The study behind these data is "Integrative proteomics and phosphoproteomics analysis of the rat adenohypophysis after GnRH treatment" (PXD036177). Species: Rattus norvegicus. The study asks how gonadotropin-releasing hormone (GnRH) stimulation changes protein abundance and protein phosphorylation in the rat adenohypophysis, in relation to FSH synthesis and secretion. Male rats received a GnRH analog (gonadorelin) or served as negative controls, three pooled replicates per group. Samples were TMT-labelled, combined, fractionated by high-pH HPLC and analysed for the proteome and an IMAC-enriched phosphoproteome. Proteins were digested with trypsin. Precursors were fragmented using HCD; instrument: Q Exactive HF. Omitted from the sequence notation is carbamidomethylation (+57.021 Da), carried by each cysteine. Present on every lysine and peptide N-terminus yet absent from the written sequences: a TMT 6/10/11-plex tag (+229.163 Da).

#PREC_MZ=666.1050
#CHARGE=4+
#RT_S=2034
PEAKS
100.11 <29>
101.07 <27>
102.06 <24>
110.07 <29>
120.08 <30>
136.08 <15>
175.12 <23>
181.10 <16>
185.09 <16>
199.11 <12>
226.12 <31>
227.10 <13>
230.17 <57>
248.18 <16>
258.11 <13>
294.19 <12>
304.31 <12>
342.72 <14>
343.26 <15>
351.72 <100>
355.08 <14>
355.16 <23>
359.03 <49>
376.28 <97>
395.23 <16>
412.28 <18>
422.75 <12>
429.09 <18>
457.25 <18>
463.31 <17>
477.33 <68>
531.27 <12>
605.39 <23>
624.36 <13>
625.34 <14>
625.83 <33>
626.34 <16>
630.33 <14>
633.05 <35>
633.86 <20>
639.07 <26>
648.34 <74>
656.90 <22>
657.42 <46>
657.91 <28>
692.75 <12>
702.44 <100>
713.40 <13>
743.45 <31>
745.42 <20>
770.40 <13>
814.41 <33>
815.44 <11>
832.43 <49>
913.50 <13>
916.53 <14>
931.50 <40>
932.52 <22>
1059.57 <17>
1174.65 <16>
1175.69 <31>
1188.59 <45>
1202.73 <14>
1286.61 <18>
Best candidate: ETSTPSVQEPTLTETEPQTK
Posterior probability: 99%
PTMs: only the fixed ones
Formula: C108[13C]8H191N25[15N]2O43
Intensity explained: 55%
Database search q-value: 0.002
Precursor neutral mass: 2660.391 Da
Stretches of unproven order: E1-T4, P5-S6, P10-E14, T15-E16
What each peak is: 376.28 is y1+, 477.33 is y2+, 605.39 is y3+, 702.44 is y4+, 351.72 is y4++, 932.52 is y6+, 648.34 is b4+, 832.43 is b6+, 931.50 is b7+, 1059.57 is b8+, 1188.59 is b9+, 294.19 is y3-H2O++, 342.72 is y4-H2O++, 630.33 is b4-H2O+, 814.41 is b6-H2O+, 913.50 is b7-H2O+, 181.10 is internal TP-H2O, 185.09 is internal PS, 199.11 is internal TP, 226.12 is internal PQ, 227.10 is internal EP, 258.11 is internal QE, 355.16 is internal QEP, 101.07 is imm. Q, 102.06 is imm. E, 230.17 is cleaved tag